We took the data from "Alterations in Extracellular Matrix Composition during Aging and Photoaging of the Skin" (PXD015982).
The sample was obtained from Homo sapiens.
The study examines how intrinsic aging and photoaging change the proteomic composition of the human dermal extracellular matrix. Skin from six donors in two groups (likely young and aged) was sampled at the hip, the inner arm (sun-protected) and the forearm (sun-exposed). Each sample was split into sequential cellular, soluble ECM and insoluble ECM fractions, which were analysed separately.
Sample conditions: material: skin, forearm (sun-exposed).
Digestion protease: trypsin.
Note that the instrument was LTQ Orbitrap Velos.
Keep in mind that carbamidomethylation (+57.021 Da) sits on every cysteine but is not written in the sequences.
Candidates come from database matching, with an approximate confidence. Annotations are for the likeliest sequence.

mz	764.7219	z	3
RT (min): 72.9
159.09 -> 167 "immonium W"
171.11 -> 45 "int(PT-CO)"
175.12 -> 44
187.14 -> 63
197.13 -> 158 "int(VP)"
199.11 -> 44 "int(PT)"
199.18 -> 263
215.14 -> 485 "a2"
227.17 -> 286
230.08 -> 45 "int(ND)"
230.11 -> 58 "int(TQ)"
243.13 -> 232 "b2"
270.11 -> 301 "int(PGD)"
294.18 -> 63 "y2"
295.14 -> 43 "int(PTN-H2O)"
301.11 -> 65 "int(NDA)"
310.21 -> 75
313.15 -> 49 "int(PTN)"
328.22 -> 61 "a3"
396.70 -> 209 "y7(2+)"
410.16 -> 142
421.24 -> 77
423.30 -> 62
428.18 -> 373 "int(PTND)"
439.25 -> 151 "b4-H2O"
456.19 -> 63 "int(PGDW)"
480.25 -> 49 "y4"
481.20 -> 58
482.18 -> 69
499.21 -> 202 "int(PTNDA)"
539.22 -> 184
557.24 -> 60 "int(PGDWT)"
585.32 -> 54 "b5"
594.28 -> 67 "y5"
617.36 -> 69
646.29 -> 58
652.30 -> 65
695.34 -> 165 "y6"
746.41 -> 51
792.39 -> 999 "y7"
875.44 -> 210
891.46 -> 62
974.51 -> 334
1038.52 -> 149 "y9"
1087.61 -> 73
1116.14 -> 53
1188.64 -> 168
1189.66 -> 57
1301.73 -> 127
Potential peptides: {"ELLTQPGDWTLFVPTNDAFK": "90%"}
Elemental formula: C107H158N24O32
Share of listed intensity explained: 62%
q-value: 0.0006
Protein: Periostin (POSTN, Q15063)
Position in protein: 523-542
Species: Homo sapiens
Measured neutral mass: 2291.144 Da
Likely also present: ILITIVEEVETLR, charge 2, m/z 764.45; its peaks: y1 175.12, b2 227.17, y5 617.36, y6 746.41, y7 875.44, y8 974.51, y10 1188.64, y11 1301.73